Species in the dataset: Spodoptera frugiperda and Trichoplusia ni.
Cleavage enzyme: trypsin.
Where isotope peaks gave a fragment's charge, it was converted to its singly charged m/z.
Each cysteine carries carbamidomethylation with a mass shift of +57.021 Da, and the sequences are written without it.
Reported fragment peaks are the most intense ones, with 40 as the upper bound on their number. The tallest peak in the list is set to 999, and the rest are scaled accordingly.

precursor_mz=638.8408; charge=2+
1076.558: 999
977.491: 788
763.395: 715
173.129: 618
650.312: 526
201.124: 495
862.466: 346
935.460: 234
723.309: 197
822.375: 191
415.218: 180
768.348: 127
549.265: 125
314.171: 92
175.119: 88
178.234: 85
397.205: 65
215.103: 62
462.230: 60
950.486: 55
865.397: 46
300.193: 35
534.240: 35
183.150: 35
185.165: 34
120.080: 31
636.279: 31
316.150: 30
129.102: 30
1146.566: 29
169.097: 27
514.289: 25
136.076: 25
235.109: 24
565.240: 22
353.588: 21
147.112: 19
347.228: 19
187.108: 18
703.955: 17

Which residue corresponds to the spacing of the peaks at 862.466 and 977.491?
Difference 115.025, in line with aspartate (D) (residue mass 115.027).

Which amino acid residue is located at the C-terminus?
Arginine, written R.

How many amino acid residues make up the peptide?
Residue count: 12.

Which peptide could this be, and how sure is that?
TVVDVITSTGER
Probability correct: 0.99
Alternative assignments: none

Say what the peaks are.
- 173.129: a2
- 175.119: y1
- 187.108: int(VD-CO)
- 201.124: b2
- 215.103: int(VD)
- 300.193: b3
- 314.171: int(VVD)
- 397.205: b4-H2O
- 415.218: b4
- 462.230: y4
- 514.289: b5
- 549.265: y5
- 650.312: y6
- 763.395: y7
- 862.466: y8
- 977.491: y9
- 1076.558: y10

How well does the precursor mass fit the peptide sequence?
The error is 0.0 ppm relative to the theoretical m/z of 638.8408.